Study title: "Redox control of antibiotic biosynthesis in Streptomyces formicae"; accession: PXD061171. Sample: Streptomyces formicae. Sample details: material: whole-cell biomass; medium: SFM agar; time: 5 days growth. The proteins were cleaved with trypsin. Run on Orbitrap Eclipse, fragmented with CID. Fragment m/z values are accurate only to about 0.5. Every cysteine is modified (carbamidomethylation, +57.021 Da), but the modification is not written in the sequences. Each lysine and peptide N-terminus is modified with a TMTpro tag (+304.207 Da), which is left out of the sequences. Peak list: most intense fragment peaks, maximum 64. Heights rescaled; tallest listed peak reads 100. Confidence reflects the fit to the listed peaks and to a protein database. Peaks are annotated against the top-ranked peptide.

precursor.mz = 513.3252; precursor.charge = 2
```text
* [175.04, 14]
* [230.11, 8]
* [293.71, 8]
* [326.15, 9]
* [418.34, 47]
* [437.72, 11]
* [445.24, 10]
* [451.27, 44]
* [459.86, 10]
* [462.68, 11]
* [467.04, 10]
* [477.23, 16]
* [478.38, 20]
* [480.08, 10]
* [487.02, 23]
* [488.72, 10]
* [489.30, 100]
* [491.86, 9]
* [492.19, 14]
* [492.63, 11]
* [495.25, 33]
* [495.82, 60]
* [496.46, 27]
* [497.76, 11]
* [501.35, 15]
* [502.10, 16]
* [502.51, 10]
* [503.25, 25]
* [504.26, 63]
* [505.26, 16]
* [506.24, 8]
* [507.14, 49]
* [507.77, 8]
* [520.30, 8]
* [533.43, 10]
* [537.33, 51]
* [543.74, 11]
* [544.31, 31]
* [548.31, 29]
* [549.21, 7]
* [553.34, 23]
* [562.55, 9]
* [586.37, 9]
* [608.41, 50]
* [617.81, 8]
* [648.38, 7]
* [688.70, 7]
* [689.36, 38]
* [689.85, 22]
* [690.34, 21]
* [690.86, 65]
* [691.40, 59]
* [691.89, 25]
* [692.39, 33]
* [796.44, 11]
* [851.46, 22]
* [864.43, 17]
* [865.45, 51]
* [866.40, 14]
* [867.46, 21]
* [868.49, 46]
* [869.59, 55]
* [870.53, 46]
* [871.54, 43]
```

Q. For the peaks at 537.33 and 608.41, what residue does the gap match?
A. Gap: 71.08 | Match: alanine (A) | Residue mass: 71.04

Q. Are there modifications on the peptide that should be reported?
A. No, none to report.

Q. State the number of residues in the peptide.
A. The peptide is 7 residues long.

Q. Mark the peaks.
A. y1 175.04, y5 537.33, y6 608.41, b1 418.34, b2 489.30, b3 586.37, b6 851.46, y3-NH3 326.15, y5-NH3 520.30, parent-H2O++ 504.26

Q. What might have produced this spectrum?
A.
1) LAPPPAR	0.90

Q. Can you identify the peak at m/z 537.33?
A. m/z: 537.33 | Ion: y5 | Description: the last 5 residues (PPPAR), charge 1+

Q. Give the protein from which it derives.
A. Acyl-CoA synthetase (NDP forming) (KY5_5978, A0A291QHK5), residues 929 to 935.